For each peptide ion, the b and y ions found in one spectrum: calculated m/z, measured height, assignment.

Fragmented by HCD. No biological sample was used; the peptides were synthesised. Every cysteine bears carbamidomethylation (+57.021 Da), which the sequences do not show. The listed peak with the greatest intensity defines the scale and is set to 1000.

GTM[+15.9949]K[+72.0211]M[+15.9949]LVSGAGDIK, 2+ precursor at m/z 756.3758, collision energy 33
147.113 253 (y1+)
159.076 37 (b2+)
260.197 451 (y2+)
306.112 92 (b3+)
375.224 55 (y3+)
432.245 192 (y4+)
503.282 89 (y5+)
506.228 96 (b4+)
560.304 339 (y6+)
603.824 53 (y11++)
647.336 1000 (y7+)
653.263 69 (b5+)
677.341 76 (y12++)
727.865 11 (y13++)
746.404 546 (y8+)
766.347 41 (b6+)
859.488 559 (y9+)
865.416 31 (b7+)
1006.524 319 (y10+)
1206.640 215 (y11+)

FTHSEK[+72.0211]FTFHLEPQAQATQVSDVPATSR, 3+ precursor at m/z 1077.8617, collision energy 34
175.119 387 (y1+)
262.151 117 (y2+)
363.199 69 (y3+)
386.182 222 (b3+)
434.236 72 (y4+)
531.289 627 (y5+)
599.282 100 (b9++)
616.318 246 (y12++)
630.357 1000 (y6+)
667.812 231 (b10++)
745.384 126 (y7+)
802.373 240 (b6+)
832.416 570 (y8+)
931.484 228 (y9+)
949.441 852 (b7+)
1050.489 97 (b8+)
1059.543 279 (y10+)
1160.591 495 (y11+)
1197.557 137 (b9+)
1231.628 420 (y12+)
1359.686 167 (y13+)
1423.701 78 (y25++)
1430.723 204 (y14+)
1447.700 119 (b11+)
1558.782 95 (y15+)
1576.743 212 (b12+)
1655.835 390 (y16+)
1784.877 134 (y17+)

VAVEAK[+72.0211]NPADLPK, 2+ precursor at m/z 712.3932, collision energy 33
147.113 82 (y1+)
171.113 1000 (b2+)
244.166 622 (y2+)
270.181 213 (b3+)
357.250 194 (y3+)
399.224 53 (b4+)
470.261 42 (b5+)
472.277 105 (y4+)
543.314 27 (y5+)
640.366 362 (y6+)
754.409 229 (y7+)
784.420 90 (b7+)
954.525 69 (y8+)
1025.563 91 (y9+)
1154.605 42 (y10+)

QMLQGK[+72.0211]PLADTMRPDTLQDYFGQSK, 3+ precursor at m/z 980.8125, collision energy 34
147.113 707 (y1+)
181.605 261 (y3++)
234.145 420 (y2+)
260.106 543 (b2+)
373.190 448 (b3+)
419.225 443 (y4+)
566.293 401 (y5+)
729.357 585 (y6+)
893.925 246 (y15++)
1049.027 512 (b18++)
1092.026 1000 (y19++)

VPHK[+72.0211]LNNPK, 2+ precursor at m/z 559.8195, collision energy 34
147.113 31 (y1+)
197.128 79 (b2+)
244.166 246 (y2+)
334.187 61 (b3+)
461.759 1000 (y7++)
472.251 62 (y4+)
510.285 939 (y8++)
534.303 41 (b4+)
585.336 263 (y5+)
647.388 27 (b5+)
785.452 333 (y6+)
875.473 61 (b7+)
922.510 219 (y7+)
1019.563 60 (y8+)

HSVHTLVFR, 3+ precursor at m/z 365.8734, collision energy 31
175.119 927 (y1+)
225.098 265 (b2+)
231.116 624 (b4++)
267.674 64 (y4++)
281.640 259 (b5++)
318.197 80 (y5++)
322.187 420 (y2+)
324.167 388 (b3+)
338.182 87 (b6++)
386.727 153 (y6++)
387.716 97 (b7++)
421.256 1000 (y3+)
436.261 5 (y7++)
461.226 431 (b4+)
479.777 117 (y8++)
534.340 680 (y4+)
562.273 47 (b5+)
635.388 323 (y5+)
772.446 24 (y6+)

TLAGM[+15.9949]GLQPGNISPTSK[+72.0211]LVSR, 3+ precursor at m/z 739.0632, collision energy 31
175.119 613 (y1+)
215.139 461 (b2+)
286.176 157 (b3+)
474.303 33 (y4+)
480.280 345 (y8++)
523.796 52 (y9++)
547.254 102 (b6+)
580.338 10 (y10++)
637.359 20 (y11++)
660.339 274 (b7+)
674.420 13 (y5+)
714.396 120 (y13++)
761.452 145 (y6+)
788.397 324 (b8+)
862.499 227 (y7+)
885.450 204 (b9+)
959.552 1000 (y8+)
965.507 12 (y18++)
1046.584 469 (y9+)
1056.514 266 (b11+)
1256.630 53 (b13+)
1273.711 38 (y11+)
1427.785 46 (y13+)

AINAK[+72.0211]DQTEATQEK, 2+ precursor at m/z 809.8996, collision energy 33
147.113 184 (y1+)
185.128 424 (b2+)
276.155 165 (y2+)
299.171 689 (b3+)
370.208 299 (b4+)
404.214 175 (y3+)
505.262 432 (y4+)
570.325 97 (b5+)
576.299 484 (y5+)
705.341 285 (y6+)
806.389 300 (y7+)
934.448 382 (y8+)
1049.475 1000 (y9+)
1249.591 433 (y10+)
1320.628 333 (y11+)
1434.671 176 (y12+)

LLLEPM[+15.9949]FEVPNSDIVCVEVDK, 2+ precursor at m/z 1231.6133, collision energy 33
147.113 213 (y1+)
227.175 1000 (b2+)
262.140 192 (y2+)
340.259 167 (b3+)
361.208 146 (y3+)
469.302 89 (b4+)
490.251 292 (y4+)
589.319 194 (y5+)

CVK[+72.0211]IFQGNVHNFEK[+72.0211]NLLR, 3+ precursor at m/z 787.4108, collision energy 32
175.119 487 (y1+)
201.147 4 (y3++)
258.169 6 (y4++)
260.106 10 (b2+)
288.203 96 (y2+)
401.287 99 (y3+)
460.222 59 (b3+)
515.330 81 (y4+)
559.787 38 (b9++)
621.833 305 (y9++)
671.367 102 (y10++)
715.446 157 (y5+)
728.389 114 (y11++)
756.900 197 (y12++)
820.929 156 (y13++)
844.489 151 (y6+)
848.433 28 (b6+)
894.463 1000 (y14++)
905.455 21 (b7+)
951.005 940 (y15++)
991.557 264 (y7+)
1051.063 528 (y16++)
1100.597 19 (y17++)
1105.600 418 (y8+)
1242.659 487 (y9+)
1255.625 21 (b10+)
1341.727 87 (y10+)
1455.770 68 (y11+)
1512.792 134 (y12+)
1640.850 20 (y13+)

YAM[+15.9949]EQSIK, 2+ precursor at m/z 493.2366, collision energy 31
147.113 625 (y1+)
235.108 623 (b2+)
260.197 120 (y2+)
347.229 248 (y3+)
376.186 183 (y6++)
382.143 88 (b3+)
411.705 134 (y7++)
475.287 333 (y4+)
511.186 60 (b4+)
604.330 518 (y5+)
639.244 62 (b5+)
726.276 11 (b6+)
751.365 1000 (y6+)
822.403 825 (y7+)

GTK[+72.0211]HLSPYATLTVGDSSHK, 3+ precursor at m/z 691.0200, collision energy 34
147.113 140 (y1+)
180.100 17 (b3++)
284.172 159 (y2+)
359.193 35 (b3+)
365.180 46 (y7++)
371.204 77 (y3+)
397.214 129 (b7++)
415.704 40 (y8++)
458.236 256 (y4+)
472.246 15 (y9++)
478.745 98 (b8++)
496.251 94 (b4+)
514.264 171 (b9++)
564.788 148 (b10++)
573.263 95 (y5+)
609.336 222 (b5+)
621.330 32 (b11++)
630.284 954 (y6+)
639.820 46 (y12++)
671.854 60 (b12++)
696.367 422 (b6+)
729.353 532 (y7+)
793.420 27 (b7+)
830.400 1000 (y8+)
856.934 17 (y16++)
943.484 255 (y9+)
956.484 194 (b8+)
1027.521 285 (b9+)
1044.532 174 (y10+)
1115.569 81 (y11+)
1128.568 224 (b10+)
1241.652 33 (b11+)
1375.685 15 (y13+)